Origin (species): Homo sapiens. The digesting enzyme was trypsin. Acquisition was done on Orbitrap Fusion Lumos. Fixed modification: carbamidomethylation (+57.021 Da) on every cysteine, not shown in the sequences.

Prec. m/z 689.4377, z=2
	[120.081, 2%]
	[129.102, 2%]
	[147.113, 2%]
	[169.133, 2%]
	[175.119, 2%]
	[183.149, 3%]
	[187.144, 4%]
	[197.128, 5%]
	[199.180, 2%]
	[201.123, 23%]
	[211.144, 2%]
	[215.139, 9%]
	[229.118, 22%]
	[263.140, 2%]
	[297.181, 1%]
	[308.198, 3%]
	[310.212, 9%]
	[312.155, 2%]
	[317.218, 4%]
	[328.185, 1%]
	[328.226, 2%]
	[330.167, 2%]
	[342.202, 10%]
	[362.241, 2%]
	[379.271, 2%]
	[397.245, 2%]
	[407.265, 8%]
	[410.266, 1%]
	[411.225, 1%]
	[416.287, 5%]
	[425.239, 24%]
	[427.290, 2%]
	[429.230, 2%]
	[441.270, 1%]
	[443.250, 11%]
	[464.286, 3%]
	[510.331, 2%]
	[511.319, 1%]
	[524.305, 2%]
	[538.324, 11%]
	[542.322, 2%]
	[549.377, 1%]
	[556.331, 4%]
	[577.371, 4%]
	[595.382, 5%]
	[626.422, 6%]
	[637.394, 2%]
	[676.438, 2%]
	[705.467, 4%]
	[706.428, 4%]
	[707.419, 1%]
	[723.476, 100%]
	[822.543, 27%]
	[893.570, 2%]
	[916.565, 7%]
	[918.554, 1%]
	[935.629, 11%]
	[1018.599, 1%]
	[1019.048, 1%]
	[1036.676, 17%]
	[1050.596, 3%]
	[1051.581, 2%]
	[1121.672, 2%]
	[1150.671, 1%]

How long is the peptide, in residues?
Residue count: 13.

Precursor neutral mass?
1376.861 Da, where the mass equals 2 times (m/z − 1.00728).

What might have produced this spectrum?
DLLTLVPPLVGLK (99%)

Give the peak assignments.
129.102,y1-18
147.113,y1
169.133,internal VP-28
183.149,internal PL-28
187.144,internal LT-28
197.128,internal VP
201.123,a2
211.144,internal PL
215.139,internal LT
229.118,b2
308.198,internal PPL
310.212,internal LVP
317.218,y3
342.202,b3
362.241,y7(2+)
407.265,internal LVPP
416.287,y4
425.239,b4-18
427.290,internal LTLV
443.250,b4
464.286,internal PPLVG
510.331,y10-17(2+)
538.324,b5-18
556.331,b5
577.371,internal PPLVGL
626.422,y6
637.394,b6-18
723.476,y7
822.543,y8
935.629,y9
1036.676,y10

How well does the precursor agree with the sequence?
The m/z should be 689.4394 in theory, so the error is -2.5 ppm.

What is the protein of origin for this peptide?
Solute carrier family 41 member 3 (SLC41A3, Q96GZ6), residues 101 to 113.